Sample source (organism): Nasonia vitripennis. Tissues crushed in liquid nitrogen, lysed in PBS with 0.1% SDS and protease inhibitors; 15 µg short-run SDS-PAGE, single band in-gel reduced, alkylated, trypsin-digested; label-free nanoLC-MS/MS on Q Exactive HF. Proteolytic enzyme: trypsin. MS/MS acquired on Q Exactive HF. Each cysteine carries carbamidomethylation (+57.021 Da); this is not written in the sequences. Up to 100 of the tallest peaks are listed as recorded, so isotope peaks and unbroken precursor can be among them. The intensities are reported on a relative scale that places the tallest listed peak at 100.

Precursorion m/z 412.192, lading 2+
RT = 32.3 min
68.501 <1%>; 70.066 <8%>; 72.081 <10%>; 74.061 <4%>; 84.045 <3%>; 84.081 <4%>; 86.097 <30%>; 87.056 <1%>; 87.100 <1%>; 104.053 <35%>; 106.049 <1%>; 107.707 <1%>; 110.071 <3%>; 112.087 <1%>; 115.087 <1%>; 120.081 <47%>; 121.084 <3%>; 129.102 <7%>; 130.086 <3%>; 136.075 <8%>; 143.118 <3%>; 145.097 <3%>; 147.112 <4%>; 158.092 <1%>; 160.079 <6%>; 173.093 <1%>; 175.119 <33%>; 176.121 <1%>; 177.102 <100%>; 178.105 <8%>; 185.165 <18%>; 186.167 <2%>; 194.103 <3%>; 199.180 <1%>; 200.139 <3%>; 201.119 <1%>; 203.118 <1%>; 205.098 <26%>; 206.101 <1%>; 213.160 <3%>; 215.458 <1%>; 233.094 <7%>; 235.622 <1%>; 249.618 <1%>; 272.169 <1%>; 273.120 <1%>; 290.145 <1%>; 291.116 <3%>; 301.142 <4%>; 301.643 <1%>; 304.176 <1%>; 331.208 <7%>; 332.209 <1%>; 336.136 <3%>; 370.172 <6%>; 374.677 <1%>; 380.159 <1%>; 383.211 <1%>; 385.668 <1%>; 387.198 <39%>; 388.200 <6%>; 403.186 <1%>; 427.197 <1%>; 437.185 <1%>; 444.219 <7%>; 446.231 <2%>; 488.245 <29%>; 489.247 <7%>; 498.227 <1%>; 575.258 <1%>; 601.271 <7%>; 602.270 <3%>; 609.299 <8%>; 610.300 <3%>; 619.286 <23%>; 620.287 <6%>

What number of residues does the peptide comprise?
7 residues in total.

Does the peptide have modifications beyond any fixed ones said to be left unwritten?
No, nothing to report.

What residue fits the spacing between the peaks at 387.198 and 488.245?
The match is threonine (T): gap 101.047, residue mass 101.048.

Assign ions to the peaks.
175.119 = y1; 290.145 = y2; 387.198 = y3; 488.245 = y4; 619.286 = y5; 205.098 = b2; 336.136 = b3; 437.185 = b4; 158.092 = y1-NH3; 273.120 = y2-NH3; 370.172 = y3-NH3; 235.622 = y4-H2O++; 601.271 = y5-H2O; 301.142 = y5-H2O++; 374.677 = y6-H2O++; 177.102 = a2; 403.186 = precursor-H2O++; 233.094 = internal MT; 70.066 = imm(P); 74.061 = imm(T); 104.053 = imm(M); 112.087 = imm(R-NH3); 120.081 = imm(F); 121.084 = imm(F) iso1; 176.121 = y1 iso1; 178.105 = a2 iso1; 206.101 = b2 iso1; 301.643 = y5-H2O++ iso1; 388.200 = y3 iso1; 489.247 = y4 iso1; 602.270 = y5-H2O iso1; 620.287 = y5 iso1

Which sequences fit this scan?
GFMTPDR (almost certain)